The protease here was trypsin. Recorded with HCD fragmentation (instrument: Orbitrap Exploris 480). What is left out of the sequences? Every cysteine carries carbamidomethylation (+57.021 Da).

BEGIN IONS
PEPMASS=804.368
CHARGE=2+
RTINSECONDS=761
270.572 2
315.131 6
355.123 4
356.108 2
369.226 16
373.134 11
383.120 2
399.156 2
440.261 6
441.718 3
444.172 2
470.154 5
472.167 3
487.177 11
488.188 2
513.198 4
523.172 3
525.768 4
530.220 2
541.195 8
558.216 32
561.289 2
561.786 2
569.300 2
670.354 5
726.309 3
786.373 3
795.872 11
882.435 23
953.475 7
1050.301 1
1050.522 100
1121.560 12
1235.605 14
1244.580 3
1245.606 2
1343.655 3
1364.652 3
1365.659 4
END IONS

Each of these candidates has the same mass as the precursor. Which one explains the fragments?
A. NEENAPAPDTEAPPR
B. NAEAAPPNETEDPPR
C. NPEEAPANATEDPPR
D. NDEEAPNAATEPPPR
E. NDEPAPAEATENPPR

A (NEENAPAPDTEAPPR). Looking at matched b and y ions, we get 17 for A, 2 for B, 1 for C, 1 for D and 1 for E.

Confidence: high
Peak annotations:
ENA internal	315.131
b3-H2O	355.123
b3-NH3	356.108
y3	369.226
b3	373.134
y4	440.261
y8 2+	441.718
EENA internal	444.172
b4-NH3	470.154
b4	487.177
y10 2+	525.768
a5	530.220
b5-NH3	541.195
b5	558.216
y11 2+	561.289
y11 2+ isotope	561.786
y5	569.300
y6	670.354
b7	726.309
y8	882.435
y9	953.475
y10	1050.522
y11	1121.560
y12	1235.605
y13	1364.652
y13 isotope	1365.659